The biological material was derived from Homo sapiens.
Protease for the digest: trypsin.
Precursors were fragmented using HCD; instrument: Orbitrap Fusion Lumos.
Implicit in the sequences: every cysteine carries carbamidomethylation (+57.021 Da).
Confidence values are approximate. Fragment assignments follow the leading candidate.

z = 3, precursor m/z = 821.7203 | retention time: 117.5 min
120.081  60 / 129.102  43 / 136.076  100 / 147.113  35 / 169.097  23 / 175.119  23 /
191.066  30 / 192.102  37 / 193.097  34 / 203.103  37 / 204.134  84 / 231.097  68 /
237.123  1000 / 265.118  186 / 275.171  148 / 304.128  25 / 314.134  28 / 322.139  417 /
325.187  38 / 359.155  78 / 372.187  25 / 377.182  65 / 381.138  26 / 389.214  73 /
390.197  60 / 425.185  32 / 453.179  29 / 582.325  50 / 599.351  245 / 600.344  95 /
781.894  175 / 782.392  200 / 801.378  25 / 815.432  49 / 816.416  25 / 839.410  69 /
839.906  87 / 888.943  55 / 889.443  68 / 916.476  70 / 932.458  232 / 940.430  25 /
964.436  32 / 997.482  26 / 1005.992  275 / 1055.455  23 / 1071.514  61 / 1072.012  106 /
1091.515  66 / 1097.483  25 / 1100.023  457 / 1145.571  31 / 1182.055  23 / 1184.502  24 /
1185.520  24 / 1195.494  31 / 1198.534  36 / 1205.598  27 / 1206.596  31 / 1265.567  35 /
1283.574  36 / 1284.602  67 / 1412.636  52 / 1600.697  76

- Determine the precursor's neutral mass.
  Applying (m/z − 1.00728) × 3 yields 2462.139 Da.

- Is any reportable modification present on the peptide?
  No reportable modification.

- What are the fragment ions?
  {"F immonium": 120.08, "y1-18": 129.10, "Y immonium": 136.08, "y1": 147.11, "y2": 204.13, "a2": 237.12, "b2": 265.12, "y3": 275.17, "b3-18": 304.13, "SEP internal": 314.13, "b3": 322.14, "PLN internal": 325.19, "y4-17": 372.19, "y4": 389.21, "a4": 425.19, "b4": 453.18, "y6-17": 582.33, "y6": 599.35, "y14^2+": 781.89, "y14^2+ isotope": 782.39, "y8": 815.43, "y15^2+": 839.41, "y15^2+ isotope": 839.91, "y16^2+": 888.94, "y16^2+ isotope": 889.44, "y9": 916.48, "y17^2+": 932.46, "y18-17^2+": 997.48, "y18^2+": 1005.99, "y19^2+": 1071.51, "y19^2+ isotope": 1072.01, "y20-17^2+": 1091.52, "y20^2+": 1100.02}

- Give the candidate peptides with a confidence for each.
  1) TYGMFSVDFRDEVTSEPLNAGK, 0.99

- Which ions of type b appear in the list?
  b2, b3 and b4.